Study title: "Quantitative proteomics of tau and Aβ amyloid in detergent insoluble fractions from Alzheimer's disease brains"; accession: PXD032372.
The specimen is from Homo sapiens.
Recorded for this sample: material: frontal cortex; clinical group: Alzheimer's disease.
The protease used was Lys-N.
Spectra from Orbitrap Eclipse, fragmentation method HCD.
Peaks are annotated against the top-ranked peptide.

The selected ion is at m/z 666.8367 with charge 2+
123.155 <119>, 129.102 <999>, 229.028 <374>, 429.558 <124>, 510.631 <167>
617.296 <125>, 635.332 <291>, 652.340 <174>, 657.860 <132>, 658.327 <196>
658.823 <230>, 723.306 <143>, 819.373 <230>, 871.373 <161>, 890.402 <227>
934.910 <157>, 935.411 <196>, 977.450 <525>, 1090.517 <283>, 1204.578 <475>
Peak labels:
- y6, 819.373
- y7, 890.402
- y8, 977.450
- y9, 1090.517
- y10, 1204.578
- prec-17^2, 658.327
- prec-17^2 isotope, 658.823
Top candidate: KNLSAQC[Carbamidomethyl]QEVR - very high, 99%
Molecular formula: C53H93N19O19S; Monoisotopic mass: 1331.6616 Da; Intensity explained: 41%; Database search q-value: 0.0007; Protein match: Rho guanine nucleotide exchange factor 7 (ARHGEF7, Q14155); Position in protein: 442-452; Taxon: Homo sapiens; Residues whose order the peaks leave open: Q6-R11